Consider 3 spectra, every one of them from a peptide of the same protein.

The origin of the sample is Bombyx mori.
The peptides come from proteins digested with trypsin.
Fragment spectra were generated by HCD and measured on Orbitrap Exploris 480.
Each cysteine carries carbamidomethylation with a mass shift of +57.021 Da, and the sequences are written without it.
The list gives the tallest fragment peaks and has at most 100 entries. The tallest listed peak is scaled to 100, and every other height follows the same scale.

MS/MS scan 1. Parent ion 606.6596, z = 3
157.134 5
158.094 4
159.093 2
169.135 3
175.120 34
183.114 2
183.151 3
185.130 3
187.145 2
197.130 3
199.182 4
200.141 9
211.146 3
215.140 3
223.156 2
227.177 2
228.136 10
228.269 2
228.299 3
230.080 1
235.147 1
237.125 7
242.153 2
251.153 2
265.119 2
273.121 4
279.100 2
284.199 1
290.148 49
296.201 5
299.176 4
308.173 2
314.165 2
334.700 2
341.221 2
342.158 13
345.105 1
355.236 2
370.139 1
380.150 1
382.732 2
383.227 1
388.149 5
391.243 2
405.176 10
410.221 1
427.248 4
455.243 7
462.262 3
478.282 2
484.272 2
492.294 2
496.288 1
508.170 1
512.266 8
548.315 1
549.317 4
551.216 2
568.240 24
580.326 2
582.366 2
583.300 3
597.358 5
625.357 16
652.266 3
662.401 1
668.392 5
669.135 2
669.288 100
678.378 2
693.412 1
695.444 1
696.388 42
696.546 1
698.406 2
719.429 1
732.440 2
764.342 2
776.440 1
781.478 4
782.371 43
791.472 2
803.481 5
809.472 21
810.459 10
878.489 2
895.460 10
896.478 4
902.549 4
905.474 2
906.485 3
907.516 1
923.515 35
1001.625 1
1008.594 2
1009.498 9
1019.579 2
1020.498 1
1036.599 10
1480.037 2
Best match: FGHLGIAINLITYDDR
Confidence: 99%
Fragment annotation: 669.288: y5, 290.148: y2, 782.371: y6, 696.388: b7, 923.515: b9, 175.120: y1, 568.240: y4, 809.472: b8, 342.158: b3, 228.136: int IN, 895.460: y7, 1036.599: b10, 405.176: y3, 200.141: int IN-CO, 1009.498: y8, 512.266: b5, 237.125: int TY-CO, 455.243: b4, 157.134: int IA-CO, 668.392: a7, 388.149: y3-NH3, 427.248: a4, 199.182: int LI-CO, 158.094: y1-NH3, 273.121: y2-NH3, 781.478: a8, 185.130: int IA, 652.266: y5-NH3, 215.140: int IT, 462.262: b9++, 197.130: int IT-H2O, 906.485: b9-NH3, 187.145: int IT-CO, 279.100: int YD, 678.378: b7-H2O, 265.119: int TY, 242.153: int GIA, 551.216: y4-NH3, 1019.579: b10-NH3, 251.153: int HL, 341.221: int INL, 308.173: int GHL, 355.236: int LGIA, 227.177: int LI, 484.272: a5, 223.156: int HL-CO, 314.165: a3, 284.199: int LGI, 380.150: int TYD

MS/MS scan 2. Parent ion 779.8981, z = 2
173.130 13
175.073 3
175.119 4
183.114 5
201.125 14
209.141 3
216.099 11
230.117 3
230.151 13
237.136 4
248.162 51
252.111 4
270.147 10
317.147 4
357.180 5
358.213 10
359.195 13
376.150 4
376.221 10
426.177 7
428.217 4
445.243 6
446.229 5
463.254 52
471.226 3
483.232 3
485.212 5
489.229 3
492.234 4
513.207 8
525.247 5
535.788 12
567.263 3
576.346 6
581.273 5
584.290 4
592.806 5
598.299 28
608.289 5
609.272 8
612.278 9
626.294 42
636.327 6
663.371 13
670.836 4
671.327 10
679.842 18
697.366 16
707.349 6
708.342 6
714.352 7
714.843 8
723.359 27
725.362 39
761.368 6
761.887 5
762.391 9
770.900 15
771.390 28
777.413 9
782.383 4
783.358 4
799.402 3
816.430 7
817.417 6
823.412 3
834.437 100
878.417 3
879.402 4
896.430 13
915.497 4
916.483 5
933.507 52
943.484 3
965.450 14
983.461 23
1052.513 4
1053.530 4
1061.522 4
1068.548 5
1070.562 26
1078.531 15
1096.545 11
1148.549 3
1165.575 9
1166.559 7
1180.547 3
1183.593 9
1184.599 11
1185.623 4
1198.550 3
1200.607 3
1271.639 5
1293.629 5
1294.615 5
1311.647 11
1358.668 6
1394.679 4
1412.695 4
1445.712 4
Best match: ISSSNHVGNSISQTK
Confidence: 99%
Fragment annotation: 834.437: y8, 933.507: y9, 463.254: y4, 248.162: y2, 626.294: b6, 725.362: b7, 771.390: p-NH3++, 598.299: a6, 723.359: y14++, 1070.562: y10, 983.461: b10, 679.842: y13++, 697.366: a7, 1078.531: b11-H2O, 770.900: p-H2O++, 201.125: b2, 965.450: b10-H2O, 173.130: a2, 896.430: b9, 230.151: y2-H2O, 359.195: y3-NH3, 663.371: y6, 535.788: y10++, 1184.599: y11, 1311.647: b13, 1096.545: b11, 216.099: int SQ, 671.327: y13-NH3++, 376.221: y3, 270.147: b3-H2O, 358.213: y3-H2O, 1165.575: b12-H2O, 1183.593: b12, 777.413: y7, 609.272: b6-NH3, 714.843: y14-NH3++, 1166.559: b12-NH3, 816.430: y8-H2O, 426.177: int SSNH, 714.352: y14-H2O++, 708.342: b7-NH3, 707.349: b7-H2O, 1358.668: y13, 636.327: y12++, 576.346: y5, 817.417: y8-NH3, 445.243: y4-H2O, 1068.548: a11, 1293.629: b13-H2O, 916.483: y9-NH3, 608.289: b6-H2O, 1271.639: y12, 446.229: y4-NH3, 1294.615: b13-NH3, 592.806: y11++, 183.114: b2-H2O, 357.180: b4-H2O, 782.383: b8, 317.147: int SQT, 492.234: b10++, 252.111: int NH, 584.290: y11-NH3++, 1412.695: b14, 1053.530: y10-NH3, 237.136: int HV, 1394.679: b14-H2O, 879.402: b9-NH3, 915.497: y9-H2O, 1445.712: y14, 670.836: y13-H2O++, 376.150: int SSSN, 489.229: b5, 878.417: b9-H2O, 209.141: int HV-CO, 230.117: int QT, 483.232: b10-H2O++, 175.073: int SS, 471.226: b5-H2O

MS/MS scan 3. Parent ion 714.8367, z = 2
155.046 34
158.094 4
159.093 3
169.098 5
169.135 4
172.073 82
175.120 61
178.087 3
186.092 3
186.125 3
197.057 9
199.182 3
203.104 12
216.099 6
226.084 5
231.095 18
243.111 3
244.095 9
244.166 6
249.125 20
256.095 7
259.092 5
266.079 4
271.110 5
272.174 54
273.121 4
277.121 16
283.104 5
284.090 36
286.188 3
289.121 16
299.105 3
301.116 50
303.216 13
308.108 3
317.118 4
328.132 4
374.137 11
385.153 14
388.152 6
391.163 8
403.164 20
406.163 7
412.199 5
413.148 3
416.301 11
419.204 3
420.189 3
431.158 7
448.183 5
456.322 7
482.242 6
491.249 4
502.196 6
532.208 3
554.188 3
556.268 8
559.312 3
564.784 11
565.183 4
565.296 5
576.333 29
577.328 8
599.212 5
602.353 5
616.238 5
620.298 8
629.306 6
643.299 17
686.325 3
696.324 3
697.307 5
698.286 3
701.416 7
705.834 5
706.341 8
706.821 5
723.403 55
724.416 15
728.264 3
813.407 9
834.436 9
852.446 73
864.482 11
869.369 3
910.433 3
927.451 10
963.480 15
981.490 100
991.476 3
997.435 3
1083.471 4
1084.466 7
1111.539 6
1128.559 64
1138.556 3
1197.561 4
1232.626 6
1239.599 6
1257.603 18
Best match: GNEFEEFCLKR
Confidence: 99%
Fragment annotation: 981.490: y7, 172.073: b2, 852.446: y6, 1128.559: y8, 175.120: y1, 723.403: y5, 301.116: b3, 284.090: b3-NH3, 155.046: b2-NH3, 576.333: y4, 249.125: int EF-CO, 1257.603: y9, 277.121: int EF, 963.480: y7-H2O, 303.216: y2, 564.784: y8++, 416.301: y3, 244.095: int NE, 834.436: y6-H2O, 391.163: int NEF, 556.268: y8-NH3++, 620.298: y9-H2O++, 706.341: p-H2O++ M+1, 406.163: int EFE, 431.158: b4-NH3, 216.099: int NE-CO, 629.306: y9++, 1111.539: y8-NH3, 1239.599: y9-H2O, 482.242: y7-H2O++, 388.152: int EFE-H2O, 705.834: p-H2O++, 283.104: b3-H2O, 226.084: int NE-H2O, 448.183: b4, 273.121: a3, 158.094: y1-NH3, 491.249: y7++, 286.188: y2-NH3, 686.325: y10++, 559.312: y4-NH3, 420.189: a4, 308.108: int FC

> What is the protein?
RNA helicase (A0A8R2LZM7).

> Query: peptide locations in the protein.
ISSSNHVGNSISQTK (7-21), GNEFEEFCLKR (56-66), FGHLGIAINLITYDDR (388-403).

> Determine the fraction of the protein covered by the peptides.
42 of 441 residues, which is 10%.